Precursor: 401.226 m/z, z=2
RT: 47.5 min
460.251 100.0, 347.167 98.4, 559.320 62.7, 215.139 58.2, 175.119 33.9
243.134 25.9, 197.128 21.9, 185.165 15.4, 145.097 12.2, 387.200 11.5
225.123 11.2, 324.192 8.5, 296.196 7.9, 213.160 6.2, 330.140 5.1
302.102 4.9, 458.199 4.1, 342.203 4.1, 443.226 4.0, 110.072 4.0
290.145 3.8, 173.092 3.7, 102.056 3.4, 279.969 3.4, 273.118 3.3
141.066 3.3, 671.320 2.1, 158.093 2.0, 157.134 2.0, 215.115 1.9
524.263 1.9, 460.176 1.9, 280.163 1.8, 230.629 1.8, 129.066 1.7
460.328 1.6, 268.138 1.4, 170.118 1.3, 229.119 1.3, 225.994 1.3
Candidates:
1. ELVIGDR - 99%
Mods: none | Monoisotopic mass: 800.4392 Da | Share of listed intensity explained: 83% | Backbone bonds with an ion: 5 of 6 | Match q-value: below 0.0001 | Precursor neutral mass: 800.437 Da | Order taken from the database: E1-L2
Explained peaks:
102.056 → a1
158.093 → y1-NH3
175.119 → y1
185.165 → int. LV-CO
213.160 → int. LV
215.139 → a2
225.123 → b2-H2O
230.629 → y4²⁺
243.134 → b2
273.118 → y2-NH3
280.163 → y5²⁺
290.145 → y2
324.192 → b3-H2O
330.140 → y3-NH3
342.203 → b3
347.167 → y3
443.226 → y4-NH3
460.251 → y4
559.320 → y5

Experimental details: Experimental condition: organism: Liquorilactobacillus hordei; strain: TMW 1.1822; material: whole culture cells; treatment: none (single culture); time: 10 hour; medium: water kefir medium. The peptides result from digestion with trypsin. The peptide ions were fragmented by HCD; the mass spectrometer was Q Exactive HF.